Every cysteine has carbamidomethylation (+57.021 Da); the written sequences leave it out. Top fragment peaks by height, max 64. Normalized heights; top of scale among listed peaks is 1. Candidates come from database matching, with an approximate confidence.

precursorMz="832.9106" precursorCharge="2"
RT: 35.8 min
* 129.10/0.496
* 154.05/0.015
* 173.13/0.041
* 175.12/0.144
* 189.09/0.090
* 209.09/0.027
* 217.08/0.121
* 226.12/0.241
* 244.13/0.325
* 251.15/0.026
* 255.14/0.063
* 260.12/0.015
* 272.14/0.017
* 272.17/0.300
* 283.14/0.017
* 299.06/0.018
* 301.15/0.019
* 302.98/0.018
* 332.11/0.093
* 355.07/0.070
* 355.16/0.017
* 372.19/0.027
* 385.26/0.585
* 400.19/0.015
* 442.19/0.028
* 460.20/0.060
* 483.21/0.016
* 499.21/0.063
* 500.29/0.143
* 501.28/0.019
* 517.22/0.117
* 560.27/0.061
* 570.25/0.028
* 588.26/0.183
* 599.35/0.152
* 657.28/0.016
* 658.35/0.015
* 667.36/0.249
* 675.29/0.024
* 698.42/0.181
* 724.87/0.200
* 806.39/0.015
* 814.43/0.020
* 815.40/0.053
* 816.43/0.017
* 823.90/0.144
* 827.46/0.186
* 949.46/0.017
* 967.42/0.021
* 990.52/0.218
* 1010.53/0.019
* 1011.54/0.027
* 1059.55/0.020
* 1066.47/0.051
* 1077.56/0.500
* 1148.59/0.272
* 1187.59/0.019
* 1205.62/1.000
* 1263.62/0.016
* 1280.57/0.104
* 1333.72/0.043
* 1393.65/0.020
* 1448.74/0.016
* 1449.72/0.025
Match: SEDKGASYEVVDIPR [secure, 99%]
Modifications: none
Monoisotopic mass: 1663.8053 Da
Matched intensity: 82%
Bonds covered: 13 of 14
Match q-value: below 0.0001
From protein: Elongation factor G (fusA, Q0RRS4)
Protein positions: 190-204
Organism: Frankia alni
Matched peaks: 175.12 [y1], 272.17 [y2], 385.26 [y3], 500.29 [y4], 599.35 [y5], 698.42 [y6], 827.46 [y7], 990.52 [y8], 1077.56 [y9], 1148.59 [y10], 1205.62 [y11], 1333.72 [y12], 667.36 [y12++], 1448.74 [y13], 724.87 [y13++], 217.08 [b2], 332.11 [b3], 460.20 [b4], 517.22 [b5], 588.26 [b6], 675.29 [b7], 1066.47 [b10], 1280.57 [b12], 1393.65 [b13], 255.14 [y2-NH3], 1059.55 [y9-H2O], 658.35 [y12-H2O++], 442.19 [b4-H2O], 499.21 [b5-H2O], 570.25 [b6-H2O], 657.28 [b7-H2O], 189.09 [a2], 560.27 [a6], 823.90 [prec-H2O++], 244.13 [int. DK], 301.15 [int. DKG], 372.19 [int. DKGA]

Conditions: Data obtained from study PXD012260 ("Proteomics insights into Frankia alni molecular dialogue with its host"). Organism(s): Frankia alni ACN14a. Conditions of this sample: strain: ACN14a. The protease here was trypsin. The mass spectrometer used for acquisition was Q Exactive.